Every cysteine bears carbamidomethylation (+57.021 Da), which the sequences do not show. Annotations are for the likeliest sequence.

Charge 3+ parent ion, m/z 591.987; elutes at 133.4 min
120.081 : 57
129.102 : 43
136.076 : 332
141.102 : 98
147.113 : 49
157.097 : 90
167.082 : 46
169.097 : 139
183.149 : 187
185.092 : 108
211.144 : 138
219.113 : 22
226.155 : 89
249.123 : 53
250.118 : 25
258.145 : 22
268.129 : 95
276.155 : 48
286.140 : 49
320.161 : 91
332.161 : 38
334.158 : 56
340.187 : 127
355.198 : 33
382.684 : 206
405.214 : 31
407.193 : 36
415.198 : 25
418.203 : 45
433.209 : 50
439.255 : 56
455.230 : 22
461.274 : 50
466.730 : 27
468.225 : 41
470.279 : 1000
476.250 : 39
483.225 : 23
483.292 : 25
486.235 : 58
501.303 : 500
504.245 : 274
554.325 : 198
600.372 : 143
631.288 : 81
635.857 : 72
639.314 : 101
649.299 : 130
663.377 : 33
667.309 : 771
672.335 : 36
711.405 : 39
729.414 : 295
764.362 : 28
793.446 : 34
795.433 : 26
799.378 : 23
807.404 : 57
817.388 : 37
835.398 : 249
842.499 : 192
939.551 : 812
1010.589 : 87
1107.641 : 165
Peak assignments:
- 147.113: y1
- 276.155: y2
- 501.303: y4
- 600.372: y5
- 729.414: y6
- 842.499: y7
- 939.551: y8
- 470.279: y8++
- 1010.589: y9
- 1107.641: y10
- 554.325: y10++
- 635.857: y11++
- 795.433: y14++
- 185.092: b2
- 286.140: b3
- 433.209: b4
- 504.245: b5
- 667.309: b6
- 764.362: b7
- 835.398: b8
- 129.102: y1-H2O
- 483.292: y4-H2O
- 711.405: y6-H2O
- 461.274: y8-H2O++
- 167.082: b2-H2O
- 268.129: b3-H2O
- 415.198: b4-H2O
- 486.235: b5-H2O
- 649.299: b6-H2O
- 817.388: b8-H2O
- 157.097: a2
- 258.145: a3
- 405.214: a4
- 476.250: a5
- 639.314: a6
- 807.404: a8
- 141.102: int(PA-CO)
- 169.097: int(PA)
- 183.149: int(PL-CO)
- 211.144: int(PL)
- 219.113: int(FA)
- 226.155: int(PK)
- 249.123: int(TF)
- 320.161: int(TFA)
- 332.161: int(AYP)
- 340.187: int(PLE)
- 355.198: int(PKE)
- 407.193: int(STFA)
- 439.255: int(PLEV)
- 483.225: int(TFAY)
- 120.081: immonium F
- 136.076: immonium Y
Possible identities: {"PSTFAYPAPLEVPKEK": 0.99}
Mods: none | Intensity explained: 92% | Taxon: Homo sapiens | Measured neutral mass: 1772.939 Da

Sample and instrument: This sample is of Homo sapiens origin. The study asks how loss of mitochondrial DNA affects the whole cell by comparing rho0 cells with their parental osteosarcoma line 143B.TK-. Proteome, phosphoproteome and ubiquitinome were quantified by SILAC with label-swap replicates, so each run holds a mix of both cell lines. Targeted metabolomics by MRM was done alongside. Experimental condition: material: cells; strain: 143B.TK- and its rho0 derivative (mixed); method: SILAC labelling, Q Exactive; silac mix: rho0 cells versus parental 143B.TK- cells. Protein cleavage by trypsin. Fragmentation: HCD.